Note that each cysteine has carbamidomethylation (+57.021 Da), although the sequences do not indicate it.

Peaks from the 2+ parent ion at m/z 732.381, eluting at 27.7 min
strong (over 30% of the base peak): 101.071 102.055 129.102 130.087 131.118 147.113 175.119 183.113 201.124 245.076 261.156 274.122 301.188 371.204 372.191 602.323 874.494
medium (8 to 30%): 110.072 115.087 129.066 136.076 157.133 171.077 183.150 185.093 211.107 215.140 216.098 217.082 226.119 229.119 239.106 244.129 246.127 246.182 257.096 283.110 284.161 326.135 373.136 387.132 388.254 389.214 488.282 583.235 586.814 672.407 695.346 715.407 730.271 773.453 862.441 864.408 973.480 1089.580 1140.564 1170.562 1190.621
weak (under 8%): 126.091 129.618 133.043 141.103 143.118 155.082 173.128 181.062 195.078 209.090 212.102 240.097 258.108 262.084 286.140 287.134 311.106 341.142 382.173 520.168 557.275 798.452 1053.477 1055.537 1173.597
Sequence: LCTNTTTGQVAAVK
Confidence in the match: confident, 99%
Not ruled out: nothing close
Formula: C60H106N18O22S
Theoretical neutral mass: 1462.7450 Da
Explained intensity: 27%
Backbone bonds with an ion: 9 of 13
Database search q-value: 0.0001
Organism: Phaeocystis antarctica
Order not fixed by the main ion series: L1-C2, G8-V10
Annotated peaks:
- immonium Q, 101.071
- y_1-H2O, 129.102
- y_1-NH3, 130.087
- immonium C(cam), 133.043
- y_1, 147.113
- a_2, 246.127
- y_2, 246.182
- b_2, 274.122
- y_4, 388.254
- y_10++, 488.282
- y_12-H2O++, 586.814
- y_7, 672.407
- y_8, 773.453
- y_9, 874.494
- y_11, 1089.580
- y_12-NH3, 1173.597
- y_12, 1190.621
Likely co-fragmented peptide: EVDEQM[+15.9949]LNVQNK/2 at m/z 731.85, with b_2 229.119, y_2 261.156, y_3 389.214, y_5 602.323, y_6 715.407, y_7 862.441

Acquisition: Material from Phaeocystis antarctica was analysed. Digested with trypsin. Mass spectrometer used: Q Exactive.